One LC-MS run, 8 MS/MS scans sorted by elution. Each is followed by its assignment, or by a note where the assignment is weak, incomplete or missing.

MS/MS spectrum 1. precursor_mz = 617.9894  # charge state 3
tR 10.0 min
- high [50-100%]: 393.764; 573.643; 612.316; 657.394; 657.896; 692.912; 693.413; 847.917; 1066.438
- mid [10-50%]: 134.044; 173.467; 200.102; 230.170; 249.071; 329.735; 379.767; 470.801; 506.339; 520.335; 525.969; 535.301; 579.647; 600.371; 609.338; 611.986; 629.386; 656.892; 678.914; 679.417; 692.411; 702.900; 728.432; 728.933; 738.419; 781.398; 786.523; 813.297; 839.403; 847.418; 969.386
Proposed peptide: none found

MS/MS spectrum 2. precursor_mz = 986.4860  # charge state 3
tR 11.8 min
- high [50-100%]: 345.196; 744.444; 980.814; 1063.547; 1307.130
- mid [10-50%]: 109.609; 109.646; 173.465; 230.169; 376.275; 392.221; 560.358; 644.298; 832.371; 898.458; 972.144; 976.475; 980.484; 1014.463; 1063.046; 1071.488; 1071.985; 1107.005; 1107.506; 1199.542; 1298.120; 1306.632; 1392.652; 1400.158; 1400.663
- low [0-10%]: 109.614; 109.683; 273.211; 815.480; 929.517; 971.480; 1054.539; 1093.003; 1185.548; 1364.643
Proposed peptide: (tmt)-DPSGMDGNQRPASPSTAENAPSPSK(tmt) with an M+1 precursor [strong]
Mods: a TMT 6/10/11-plex tag on the N-terminus and a TMT 6/10/11-plex tag on K25 | Chemical formula: C116[13C]8H200N34[15N]2O45S | Backbone bonds with an ion: 8 of 24
Peaks accounted for:
m/z 376.275: y1 +K(tmt)
m/z 560.358: y3 +PS
m/z 744.444: y5 +PS
m/z 815.480: y6 +A
m/z 929.517: y7 +N
m/z 1063.046: y19^2
m/z 1306.632: y24^2
m/z 345.196: b1 +(tmt)-D
m/z 832.371: b6
m/z 644.298: b10^2
m/z 1014.463: b18^2
m/z 1071.488: b19^2 +N
m/z 1107.005: b20^2 +A
m/z 1054.539: y19-NH3^2
m/z 1298.120: y24-NH3^2
m/z 980.484: p-NH3^3
m/z 230.169: tag ion
m/z 980.814: p-NH3^3 isotope
m/z 1063.547: y19^2 isotope
m/z 1071.985: b19^2 isotope
m/z 1107.506: b20^2 isotope
m/z 1307.130: y24^2 isotope

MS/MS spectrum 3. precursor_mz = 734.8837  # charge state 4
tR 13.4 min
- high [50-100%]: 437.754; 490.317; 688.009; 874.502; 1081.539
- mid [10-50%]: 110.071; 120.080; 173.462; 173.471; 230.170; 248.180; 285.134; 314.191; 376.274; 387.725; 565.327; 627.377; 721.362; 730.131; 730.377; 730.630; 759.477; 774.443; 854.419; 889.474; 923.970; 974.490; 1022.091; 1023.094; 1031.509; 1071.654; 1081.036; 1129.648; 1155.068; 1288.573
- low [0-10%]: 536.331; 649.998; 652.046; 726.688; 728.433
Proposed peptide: (tmt)-GK(tmt)DDPDRYPQSETVDFHNK(tmt) with an M+1 precursor [very strong]
Mods: a TMT 6/10/11-plex tag on the N-terminus, a TMT 6/10/11-plex tag on K2 and a TMT 6/10/11-plex tag on K19 | Chemical formula: C120[13C]12H202N31[15N]3O41 | Backbone bonds with an ion: 9 of 18
Peaks accounted for:
m/z 376.274: y1 +K(tmt)
m/z 490.317: y2 +N
m/z 627.377: y3 +H
m/z 314.191: y3^2
m/z 774.443: y4 +F
m/z 387.725: y4^2
m/z 889.474: y5 +D
m/z 1031.509: y15^2
m/z 688.009: y15^3
m/z 759.477: b3 +(tmt)-GK(tmt)D
m/z 874.502: b4 +D
m/z 437.754: b4^2
m/z 923.970: b12^2
m/z 974.490: b13^2 +T
m/z 649.998: b13^3
m/z 1081.539: b15^2 +VD
m/z 721.362: b15^3
m/z 1155.068: b16^2 +F
m/z 730.131: p-H2O^4
m/z 730.377: p-NH3^4
m/z 285.134: internal FH
m/z 110.071: immonium H
m/z 120.080: immonium F
m/z 230.170: tag ion
m/z 730.630: p-NH3^4 isotope

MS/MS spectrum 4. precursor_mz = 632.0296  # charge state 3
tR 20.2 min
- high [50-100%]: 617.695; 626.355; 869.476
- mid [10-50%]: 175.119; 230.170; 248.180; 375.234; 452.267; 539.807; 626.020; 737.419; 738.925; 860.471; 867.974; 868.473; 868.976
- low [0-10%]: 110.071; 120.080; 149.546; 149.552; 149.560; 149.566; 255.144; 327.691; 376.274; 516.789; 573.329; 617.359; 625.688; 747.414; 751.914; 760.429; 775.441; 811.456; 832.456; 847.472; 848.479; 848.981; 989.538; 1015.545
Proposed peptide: (tmt)-NSK(tmt)DEIITNFPR with an M+2 precursor [moderate]
Peaks accounted for:
m/z 175.119: y1 +R
m/z 747.414: y6
m/z 989.538: y8 +EI
m/z 452.267: b4^2
m/z 516.789: b5^2 +E
m/z 573.329: b6^2 +I
m/z 737.419: b9^2 +ITN
m/z 255.144: y2-NH3
m/z 1015.545: b5-NH3
m/z 625.688: p-NH3^3
m/z 120.080: immonium F
m/z 230.170: tag ion
m/z 626.020: p-NH3^3 isotope
m/z 626.355: p-NH3^3 2nd isotope

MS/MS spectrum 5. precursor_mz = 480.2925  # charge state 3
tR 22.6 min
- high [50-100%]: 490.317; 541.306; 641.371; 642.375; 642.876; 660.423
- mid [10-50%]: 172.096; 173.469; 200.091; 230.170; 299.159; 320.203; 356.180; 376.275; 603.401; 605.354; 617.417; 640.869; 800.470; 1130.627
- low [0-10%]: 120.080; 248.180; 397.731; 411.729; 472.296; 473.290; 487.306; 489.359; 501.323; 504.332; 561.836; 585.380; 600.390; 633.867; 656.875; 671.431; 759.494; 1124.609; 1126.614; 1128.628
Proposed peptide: (tmt)-SAIVAELQK(tmt) with a sodium ion in place of a proton (+21.982 Da); the site is not settled [weak]
Peaks accounted for:
m/z 376.275: y1 +K(tmt)
m/z 504.332: y2 +Q
m/z 617.417: y3 +L
m/z 561.836: y8^2
m/z 501.323: b3 +(tmt)-SAI
m/z 600.390: b4 +V
m/z 671.431: b5 +A
m/z 487.306: y2-NH3
m/z 411.729: y5-NH3^2
m/z 230.170: tag ion

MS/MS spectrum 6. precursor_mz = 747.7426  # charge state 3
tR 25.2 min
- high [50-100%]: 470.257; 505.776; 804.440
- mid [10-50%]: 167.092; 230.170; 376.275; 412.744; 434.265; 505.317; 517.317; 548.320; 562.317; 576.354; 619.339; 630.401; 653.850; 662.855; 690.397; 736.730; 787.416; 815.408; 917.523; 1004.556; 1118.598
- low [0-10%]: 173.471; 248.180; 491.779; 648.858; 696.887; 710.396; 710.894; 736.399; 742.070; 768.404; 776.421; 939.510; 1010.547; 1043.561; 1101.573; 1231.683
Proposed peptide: (tmt)-TSVLH(cam)DALNSINNAEK(tmt) [strong]
Mods: a TMT 6/10/11-plex tag on the N-terminus, carbamidomethylation on H5 and a TMT 6/10/11-plex tag on K16 | Chemical formula: C90[13C]8H163N25[15N]2O32 | Backbone bonds with an ion: 13 of 15
Peaks accounted for:
m/z 376.275: y1 +K(tmt)
m/z 505.317: y2 +E
m/z 576.354: y3 +A
m/z 690.397: y4 +N
m/z 804.440: y5 +N
m/z 917.523: y6 +I
m/z 1004.556: y7 +S
m/z 1118.598: y8 +N
m/z 1231.683: y9 +L
m/z 517.317: b3 +(tmt)-TSV
m/z 630.401: b4 +L
m/z 412.744: b5^2 +H(cam)
m/z 939.510: b6 +D
m/z 470.257: b6^2
m/z 1010.547: b7 +A
m/z 505.776: b7^2
m/z 562.317: b8^2 +L
m/z 619.339: b9^2 +N
m/z 662.855: b10^2 +S
m/z 776.421: b12^2 +IN
m/z 787.416: y5-NH3
m/z 1101.573: y8-NH3
m/z 653.850: b10-H2O^2
m/z 710.396: b11-H2O^2
m/z 742.070: p-NH3^3
m/z 230.170: tag ion
m/z 710.894: b11-H2O^2 isotope

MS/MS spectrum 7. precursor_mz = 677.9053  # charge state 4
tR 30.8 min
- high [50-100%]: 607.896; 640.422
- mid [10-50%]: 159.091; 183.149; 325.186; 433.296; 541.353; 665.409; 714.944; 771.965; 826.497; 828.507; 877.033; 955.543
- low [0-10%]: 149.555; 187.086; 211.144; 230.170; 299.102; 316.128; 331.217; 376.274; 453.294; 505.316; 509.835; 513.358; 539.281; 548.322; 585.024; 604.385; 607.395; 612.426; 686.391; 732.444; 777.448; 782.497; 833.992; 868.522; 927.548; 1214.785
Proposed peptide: (tmt)-TPIVWEPINVDPVLK(tmt)DGK(tmt) with an M+1 precursor [very strong]
Mods: a TMT 6/10/11-plex tag on the N-terminus, a TMT 6/10/11-plex tag on K15 and a TMT 6/10/11-plex tag on K18 | Chemical formula: C118[13C]12H210N25[15N]3O33 | Backbone bonds with an ion: 15 of 17
Peaks accounted for:
m/z 376.274: y1 +K(tmt)
m/z 433.296: y2 +G
m/z 548.322: y3 +D
m/z 453.294: y4^2 +K(tmt)
m/z 509.835: y5^2 +L
m/z 1214.785: y7 +PV
m/z 607.896: y7^2
m/z 665.409: y8^2 +D
m/z 714.944: y9^2 +V
m/z 771.965: y10^2 +N
m/z 828.507: y11^2 +I
m/z 877.033: y12^2 +P
m/z 585.024: y12^3
m/z 331.217: b1 +(tmt)-T
m/z 541.353: b3 +PI
m/z 640.422: b4 +V
m/z 826.497: b5 +W
m/z 955.543: b6 +E
m/z 868.522: y12-NH3^2
m/z 513.358: a3
m/z 612.426: a4
m/z 927.548: a6
m/z 183.149: internal PI-CO
m/z 211.144: internal PI
m/z 316.128: internal WE
m/z 325.186: internal PIN
m/z 539.281: internal PINVD
m/z 782.497: internal PVLK(tmt)D
m/z 159.091: immonium W
m/z 230.170: tag ion

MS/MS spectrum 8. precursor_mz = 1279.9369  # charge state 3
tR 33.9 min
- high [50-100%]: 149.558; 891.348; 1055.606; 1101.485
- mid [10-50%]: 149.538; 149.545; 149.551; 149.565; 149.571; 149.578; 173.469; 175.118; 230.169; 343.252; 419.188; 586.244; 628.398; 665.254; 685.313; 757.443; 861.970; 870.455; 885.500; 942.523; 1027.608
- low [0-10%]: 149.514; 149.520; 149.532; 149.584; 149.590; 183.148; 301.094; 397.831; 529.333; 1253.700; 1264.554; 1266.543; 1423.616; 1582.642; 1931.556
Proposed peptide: (tmt)-LWVEQGLPTESGNVWTVEC(cam)GTYPIPEMDEDR with an M+1 precursor [very strong]
Mods: a TMT 6/10/11-plex tag on the N-terminus and carbamidomethylation on C19 | Chemical formula: C166[13C]4H255N40[15N]O56S2 | Backbone bonds with an ion: 15 of 30
Peaks accounted for:
m/z 175.118: y1 +R
m/z 419.188: y3 +ED
m/z 665.254: y5 +MD
m/z 891.348: y7 +PE
m/z 1101.485: y9 +PI
m/z 1264.554: y10 +Y
m/z 1582.642: y13 +C(cam)GT
m/z 343.252: b1 +(tmt)-L
m/z 529.333: b2 +W
m/z 628.398: b3 +V
m/z 757.443: b4 +E
m/z 885.500: b5 +Q
m/z 942.523: b6 +G
m/z 1055.606: b7 +L
m/z 1253.700: b9 +PT
m/z 1027.608: a7
m/z 586.244: internal PTESGN
m/z 230.169: tag ion

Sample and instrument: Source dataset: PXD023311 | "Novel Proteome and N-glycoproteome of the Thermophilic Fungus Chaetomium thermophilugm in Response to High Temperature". Taxonomy: Thermochaetoides thermophila. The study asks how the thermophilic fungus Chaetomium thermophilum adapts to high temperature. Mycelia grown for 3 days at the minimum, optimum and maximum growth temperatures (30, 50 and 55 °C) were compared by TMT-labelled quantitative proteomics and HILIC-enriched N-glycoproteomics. Sample conditions: strain: CGMCC 3.17990; material: mycelium; medium: CCM medium; time: 3 days growth; temperature: 30, 50 and 55 °C mixed in one TMT set; fraction: 10. The protease used was trypsin. Mass spectrometer: Q Exactive Plus. Fragmentation method: HCD.